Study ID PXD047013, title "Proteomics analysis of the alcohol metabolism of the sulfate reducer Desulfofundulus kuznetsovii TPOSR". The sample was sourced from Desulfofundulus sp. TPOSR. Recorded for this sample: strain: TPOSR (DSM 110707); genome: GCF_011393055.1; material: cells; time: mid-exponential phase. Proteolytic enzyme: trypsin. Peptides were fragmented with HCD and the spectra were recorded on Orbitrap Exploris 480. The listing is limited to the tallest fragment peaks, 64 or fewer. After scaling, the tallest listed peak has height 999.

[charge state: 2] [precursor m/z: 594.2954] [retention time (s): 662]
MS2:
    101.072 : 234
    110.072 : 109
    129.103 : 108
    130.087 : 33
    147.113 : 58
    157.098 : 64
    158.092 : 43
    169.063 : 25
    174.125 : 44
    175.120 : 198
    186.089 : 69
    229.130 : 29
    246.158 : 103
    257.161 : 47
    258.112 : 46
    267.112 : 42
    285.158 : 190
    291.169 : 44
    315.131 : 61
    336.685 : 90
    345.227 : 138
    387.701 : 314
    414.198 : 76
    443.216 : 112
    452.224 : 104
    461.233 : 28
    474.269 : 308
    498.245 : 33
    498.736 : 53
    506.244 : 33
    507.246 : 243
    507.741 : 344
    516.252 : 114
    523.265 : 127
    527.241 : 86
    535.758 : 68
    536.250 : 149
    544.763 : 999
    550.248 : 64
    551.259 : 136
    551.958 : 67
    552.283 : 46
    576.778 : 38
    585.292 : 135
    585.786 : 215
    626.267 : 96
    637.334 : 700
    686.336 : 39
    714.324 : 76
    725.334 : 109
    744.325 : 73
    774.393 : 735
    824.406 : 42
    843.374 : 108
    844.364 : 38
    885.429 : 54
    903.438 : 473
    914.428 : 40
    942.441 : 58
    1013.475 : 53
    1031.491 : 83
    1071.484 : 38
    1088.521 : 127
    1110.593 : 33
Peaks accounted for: 101.072 = Imm-Q, 110.072 = Imm-H, 129.103 = a2, 157.098 = b2, 158.092 = y1-NH3, 175.120 = y1, 186.089 = internal-GQ, 229.130 = y2-NH3, 246.158 = y2, 257.161 = a3, 258.112 = internal-QE, 267.112 = internal-EH, 285.158 = b3, 315.131 = internal-GQE, 345.227 = y3, 387.701 = y6++, 414.198 = b4, 443.216 = y7-H2O++, 452.224 = y7++, 474.269 = y4, 507.246 = b9++, 507.741 = y8-NH3++, 516.252 = y8++, 523.265 = a5, 535.758 = y9-H2O++, 536.250 = y9-NH3++, 544.763 = y9++, 551.259 = b5, 585.292 = p-H2O++, 585.786 = p-NH3++, 637.334 = y5, 714.324 = b6, 774.393 = y6, 843.374 = b7, 885.429 = y7-H2O, 903.438 = y7, 942.441 = b8, 1013.475 = b9, 1031.491 = y8, 1071.484 = y9-NH3, 1088.521 = y9
Leading candidate: VGQEHYEVAR, confident, 99%
Theoretical neutral mass: 1186.5731 Da
Mass error: +2.7 ppm
Explained intensity: 86%
Bonds covered: 9 of 9
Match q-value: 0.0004
Cleavage: one end was not made by the enzyme
Stretches of unproven order: none